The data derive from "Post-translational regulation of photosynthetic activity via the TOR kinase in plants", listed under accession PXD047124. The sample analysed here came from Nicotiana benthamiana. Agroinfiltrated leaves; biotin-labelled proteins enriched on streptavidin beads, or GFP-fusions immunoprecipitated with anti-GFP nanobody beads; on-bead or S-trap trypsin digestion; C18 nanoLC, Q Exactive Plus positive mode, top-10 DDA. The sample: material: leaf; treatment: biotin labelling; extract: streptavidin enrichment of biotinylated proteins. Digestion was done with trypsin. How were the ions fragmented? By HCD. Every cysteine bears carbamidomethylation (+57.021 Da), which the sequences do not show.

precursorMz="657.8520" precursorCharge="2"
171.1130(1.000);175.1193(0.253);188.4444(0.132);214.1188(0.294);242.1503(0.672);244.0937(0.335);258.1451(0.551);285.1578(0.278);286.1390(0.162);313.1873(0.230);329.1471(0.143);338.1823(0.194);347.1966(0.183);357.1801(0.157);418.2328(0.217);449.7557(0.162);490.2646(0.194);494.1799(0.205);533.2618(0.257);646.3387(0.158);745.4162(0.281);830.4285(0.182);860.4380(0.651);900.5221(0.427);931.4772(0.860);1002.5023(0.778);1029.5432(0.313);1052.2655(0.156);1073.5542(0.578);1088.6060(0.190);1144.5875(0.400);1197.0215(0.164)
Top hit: VAAAAADVLDAAQ[Deamidated]K (85%) or anything else (15%)
Modifications: deamidation on Q13
Theoretical neutral mass: 1313.6827 Da
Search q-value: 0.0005
Protein match: Skin secretory protein xP2 (LOC104231816, A0A1U7X8B6)
Neutral mass: 1313.689 Da
Order taken from the database: V1-A2, A12-K14
Interpreted peaks:
m/z 171.1130: b(2)
m/z 214.1188: int. AAA
m/z 242.1503: b(3)
m/z 258.1451: y(2)-H2O
m/z 285.1578: int. AAAA
m/z 286.1390: int. ADV
m/z 313.1873: b(4)
m/z 329.1471: int. AAAD
m/z 347.1966: y(3)
m/z 357.1801: int. AADV
m/z 418.2328: y(4)
m/z 533.2618: y(5)
m/z 646.3387: y(6)
m/z 745.4162: y(7)
m/z 860.4380: y(8)
m/z 931.4772: y(9)
m/z 1002.5023: y(10)
m/z 1073.5542: y(11)
m/z 1144.5875: y(12)